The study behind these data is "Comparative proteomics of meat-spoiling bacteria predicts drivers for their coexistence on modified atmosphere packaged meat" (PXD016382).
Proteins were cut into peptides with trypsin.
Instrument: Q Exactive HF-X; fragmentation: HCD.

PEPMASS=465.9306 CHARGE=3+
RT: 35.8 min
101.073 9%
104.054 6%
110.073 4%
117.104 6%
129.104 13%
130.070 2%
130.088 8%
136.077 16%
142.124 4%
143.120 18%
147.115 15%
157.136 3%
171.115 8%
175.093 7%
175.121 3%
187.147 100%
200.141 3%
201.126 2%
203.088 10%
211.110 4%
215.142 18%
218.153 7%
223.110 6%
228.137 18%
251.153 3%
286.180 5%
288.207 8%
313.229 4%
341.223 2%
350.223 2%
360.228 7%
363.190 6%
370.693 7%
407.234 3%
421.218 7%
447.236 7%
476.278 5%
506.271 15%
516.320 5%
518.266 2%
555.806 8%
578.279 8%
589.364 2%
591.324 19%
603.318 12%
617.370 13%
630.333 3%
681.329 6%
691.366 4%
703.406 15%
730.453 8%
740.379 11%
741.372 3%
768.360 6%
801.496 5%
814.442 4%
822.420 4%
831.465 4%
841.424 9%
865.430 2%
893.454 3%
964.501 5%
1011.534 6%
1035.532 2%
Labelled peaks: 147.115 -> y1 | 218.153 -> y2 | 360.228 -> y4 | 603.318 -> y7 | 740.379 -> y8 | 370.693 -> y8++ | 841.424 -> y9 | 421.218 -> y9++ | 1011.534 -> y11 | 506.271 -> y11++ | 555.806 -> y12++ | 591.324 -> y13++ | 215.142 -> b2 | 286.180 -> b3 | 129.104 -> y1-H2O | 130.088 -> y1-NH3 | 200.141 -> y2-H2O | 201.126 -> y2-NH3 | 187.147 -> a2 | 143.120 -> int. AV-CO | 171.115 -> int. AV | 228.137 -> int. AVG | 341.223 -> int. IAVG | 110.073 -> immonium H
Candidates:
* TIAVGLTHGADAAAK (99%)
Molecular formula: C60H102N18O20
Calculated mass: 1394.7518 Da
Precursor mass error: +13.0 ppm
Precursor neutral mass: 1394.770 Da
Order taken from the database: T1-I2, G5-L6, G9-D11
Another precursor seems to contribute: MAITAAQVK (2+), giving 203.088 -> b2 | 516.320 -> y5 | 617.370 -> y6 | 730.453 -> y7 | 801.496 -> y8